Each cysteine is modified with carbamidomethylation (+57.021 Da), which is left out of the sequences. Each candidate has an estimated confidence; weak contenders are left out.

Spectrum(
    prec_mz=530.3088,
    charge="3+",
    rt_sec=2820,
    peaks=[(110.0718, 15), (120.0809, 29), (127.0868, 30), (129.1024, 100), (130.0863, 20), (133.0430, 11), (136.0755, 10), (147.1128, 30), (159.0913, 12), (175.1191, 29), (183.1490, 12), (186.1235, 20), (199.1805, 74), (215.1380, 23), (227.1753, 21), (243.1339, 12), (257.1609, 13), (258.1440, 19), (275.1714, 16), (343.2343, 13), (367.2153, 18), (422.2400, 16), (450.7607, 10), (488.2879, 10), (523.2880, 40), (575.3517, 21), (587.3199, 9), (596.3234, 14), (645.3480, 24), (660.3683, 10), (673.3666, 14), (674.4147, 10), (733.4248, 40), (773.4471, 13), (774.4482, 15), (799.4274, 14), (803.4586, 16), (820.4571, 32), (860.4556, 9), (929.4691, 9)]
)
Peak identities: immonium F = 120.0809, y1-H2O = 129.1024, y1-NH3 = 130.0863, y1 = 147.1128, internal-GK = 186.1235, a2 = 199.1805, internal-IT = 215.1380, b2 = 227.1753, y2-H2O = 257.1609, y2-NH3 = 258.1440, y2 = 275.1714, y6++ = 367.2153, y3 = 422.2400, y4 = 523.2880, y11-H2O++ = 587.3199, y11++ = 596.3234, y6 = 733.4248, y7 = 820.4571
What it could be:
* LLK(carb)ADGKSPITFQK - 45%
* LLKADGK(carb)SPITFQK - 30%
* (carb)-LLKADGKSPITFQK - 15%
The doubt is over which residue is modified.
Taxon: Dreissena polymorpha

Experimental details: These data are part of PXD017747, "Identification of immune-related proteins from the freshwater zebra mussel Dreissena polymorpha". organism=Dreissena polymorpha. The protein sample was treated with trypsin for digestion. Instrument of acquisition: Q Exactive HF.